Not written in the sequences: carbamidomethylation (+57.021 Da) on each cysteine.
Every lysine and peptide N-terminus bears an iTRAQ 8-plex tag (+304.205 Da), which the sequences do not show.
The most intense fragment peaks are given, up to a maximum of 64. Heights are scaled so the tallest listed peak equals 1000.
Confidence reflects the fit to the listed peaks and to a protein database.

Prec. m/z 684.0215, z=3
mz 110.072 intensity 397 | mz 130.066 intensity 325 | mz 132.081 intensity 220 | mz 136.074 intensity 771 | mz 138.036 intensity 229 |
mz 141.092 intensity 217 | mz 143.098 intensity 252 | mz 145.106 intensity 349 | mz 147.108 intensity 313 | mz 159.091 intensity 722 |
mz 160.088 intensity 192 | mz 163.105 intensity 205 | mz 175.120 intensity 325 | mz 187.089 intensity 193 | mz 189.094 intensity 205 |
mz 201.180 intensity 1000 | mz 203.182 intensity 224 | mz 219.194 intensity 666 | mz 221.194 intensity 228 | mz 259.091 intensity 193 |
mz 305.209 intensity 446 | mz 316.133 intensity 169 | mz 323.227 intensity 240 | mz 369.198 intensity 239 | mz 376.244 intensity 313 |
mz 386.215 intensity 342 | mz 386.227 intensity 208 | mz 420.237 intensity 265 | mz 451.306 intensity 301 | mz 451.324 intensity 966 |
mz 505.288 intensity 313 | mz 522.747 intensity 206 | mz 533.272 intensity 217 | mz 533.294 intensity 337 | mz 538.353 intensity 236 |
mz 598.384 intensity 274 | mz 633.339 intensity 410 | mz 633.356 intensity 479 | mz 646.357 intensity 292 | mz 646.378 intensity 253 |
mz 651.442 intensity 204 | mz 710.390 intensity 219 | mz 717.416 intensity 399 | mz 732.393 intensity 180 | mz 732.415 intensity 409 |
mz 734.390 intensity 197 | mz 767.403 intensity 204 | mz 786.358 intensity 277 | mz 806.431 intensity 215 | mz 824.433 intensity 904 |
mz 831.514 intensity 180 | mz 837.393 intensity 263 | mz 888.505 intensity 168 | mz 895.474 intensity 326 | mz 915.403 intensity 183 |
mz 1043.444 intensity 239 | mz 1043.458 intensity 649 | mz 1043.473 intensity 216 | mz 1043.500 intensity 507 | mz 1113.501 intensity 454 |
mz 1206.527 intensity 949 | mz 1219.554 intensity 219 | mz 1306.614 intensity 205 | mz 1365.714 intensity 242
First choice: AEQVVDTDGNAIFPGGR
P(correct): 99%
Competing matches: none found
Mods: only the fixed ones
Formula: C81[13C]7H140N25[15N]O30
Monoisotopic mass: 2049.0434 Da
Precursor error: -0.3 ppm
Intensity explained: 18%
Bonds covered: 10 of 16
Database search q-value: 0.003
Species: Arachis hypogaea
Cleavage: one end was not made by the enzyme
Order not fixed by the main ion series: D6-N10, P14-G16
Fragment matches: 633.356 is b3 | 305.209 is tag ion | 732.415 is b4 | 717.416 is y7 | 386.215 is y4 | 533.294 is y5 | 175.120 is y1 | 376.244 is b1 | 505.288 is b2 | 646.357 is y6 | 1219.554 is y12

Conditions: Species of origin: Arachis hypogaea. Sample details: run type: fraction series; material: shell; extract: high-pH reversed-phase peptide fraction; itraq channels: mixed treatment conditions. Protease used: trypsin. Data acquired on TripleTOF 5600.